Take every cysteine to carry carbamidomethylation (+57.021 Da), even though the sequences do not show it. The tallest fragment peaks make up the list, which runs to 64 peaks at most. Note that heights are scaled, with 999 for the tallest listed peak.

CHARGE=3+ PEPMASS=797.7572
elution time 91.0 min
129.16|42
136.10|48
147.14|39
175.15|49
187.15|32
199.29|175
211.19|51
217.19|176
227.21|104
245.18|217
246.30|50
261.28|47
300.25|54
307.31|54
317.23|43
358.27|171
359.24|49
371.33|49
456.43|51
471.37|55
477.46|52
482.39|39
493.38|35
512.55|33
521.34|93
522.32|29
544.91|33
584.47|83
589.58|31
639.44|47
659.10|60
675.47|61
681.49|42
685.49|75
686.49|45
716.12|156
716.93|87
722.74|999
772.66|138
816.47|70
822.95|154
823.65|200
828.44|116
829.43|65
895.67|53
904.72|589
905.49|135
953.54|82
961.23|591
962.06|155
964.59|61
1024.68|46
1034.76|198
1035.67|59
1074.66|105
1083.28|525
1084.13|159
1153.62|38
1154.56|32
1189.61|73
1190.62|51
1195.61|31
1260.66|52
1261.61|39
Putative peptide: ILPFLYTLNYEAHMTGAPIAR
Probability: 90%
Other possibilities: ELSKEFNVLEAGLWNSISLNK [5%]
Mods: none; Formula: C112H171N27O29S; Precursor error: +1.7 ppm; Residues whose order the peaks leave open: L5-Y6, T15-A17, P18-A20
Fragment matches (best match): {"y(19)+++": 722.74, "y(17)++": 961.23, "y(16)++ or b(15)++": 904.72, "y(19)++": 1083.28, "y(18)++": 1034.76, "a(2)": 199.29, "y(13)++": 716.12, "y(15)++": 822.95, "y(14)++": 772.66, "b(2)": 227.21, "y(6) or b(5)": 584.47, "y(9)": 953.54, "y(7)": 685.49, "y(8)": 816.47, "b(11)-H2O++": 675.47, "y(12)++": 659.10, "b(4)": 471.37, "y(4)": 456.43, "y(1)": 175.15, "Imm-Y": 136.10, "y(10)": 1024.68, "y(11)": 1153.62, "y(11) 13C": 1154.56}

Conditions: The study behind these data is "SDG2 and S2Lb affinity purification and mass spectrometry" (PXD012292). Origin (species): Arabidopsis thaliana. Sample details: material: seedlings; time: 10 days old. Peptides were produced with trypsin as the protease. Data were collected on Orbitrap Fusion. Fragment tolerance: 0.5 m/z.